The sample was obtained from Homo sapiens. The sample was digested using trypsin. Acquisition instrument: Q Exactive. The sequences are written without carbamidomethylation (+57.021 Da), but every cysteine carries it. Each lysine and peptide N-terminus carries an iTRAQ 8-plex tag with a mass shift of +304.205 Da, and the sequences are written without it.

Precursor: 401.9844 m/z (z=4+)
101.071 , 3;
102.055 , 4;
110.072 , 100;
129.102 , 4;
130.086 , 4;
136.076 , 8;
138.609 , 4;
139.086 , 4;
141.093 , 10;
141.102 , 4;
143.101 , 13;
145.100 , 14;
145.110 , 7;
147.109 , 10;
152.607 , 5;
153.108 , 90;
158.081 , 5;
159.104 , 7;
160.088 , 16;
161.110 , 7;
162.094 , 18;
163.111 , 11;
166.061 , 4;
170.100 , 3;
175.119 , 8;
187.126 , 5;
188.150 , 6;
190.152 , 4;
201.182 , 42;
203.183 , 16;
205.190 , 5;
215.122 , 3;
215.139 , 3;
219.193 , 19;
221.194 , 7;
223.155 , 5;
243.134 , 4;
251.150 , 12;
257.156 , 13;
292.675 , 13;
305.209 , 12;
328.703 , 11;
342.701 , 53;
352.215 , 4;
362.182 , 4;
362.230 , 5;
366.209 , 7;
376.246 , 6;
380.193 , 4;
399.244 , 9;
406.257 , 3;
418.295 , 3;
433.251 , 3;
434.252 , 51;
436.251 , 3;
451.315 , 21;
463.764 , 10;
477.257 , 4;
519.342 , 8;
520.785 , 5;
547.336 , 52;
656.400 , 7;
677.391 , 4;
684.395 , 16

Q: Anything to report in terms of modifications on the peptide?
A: The answer is no.

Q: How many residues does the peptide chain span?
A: 8 residues in total.

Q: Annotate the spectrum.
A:
| m/z | ion |
|---|---|
| 110.072 | imm(H) |
| 342.701 | b3(2+) |
| 547.336 | b2 |
| 434.252 | b1 |
| 451.315 | y1 |
| 684.395 | b3 |
| 251.150 | internal-IH |
| 305.209 | intact tag |
| 463.764 | b5(2+) |
| 399.244 | b4(2+) |
| 519.342 | a2 |
| 656.400 | a3 |
| 520.785 | b6(2+) |
| 223.155 | internal-IH-28 |
| 243.134 | internal-LE |
| 362.182 | internal-HLE-18 |
| 380.193 | internal-HLE |
| 102.055 | imm(E) |
| 215.139 | internal-LE-28 |
| 406.257 | a1 |

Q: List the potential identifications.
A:
- EIHLENNK (high)

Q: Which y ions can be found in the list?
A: y1.

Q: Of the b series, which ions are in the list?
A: b1, b2, b3, b4, b5 and b6.

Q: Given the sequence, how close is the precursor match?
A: Error in ppm: -3.6 (calculated m/z 401.9859).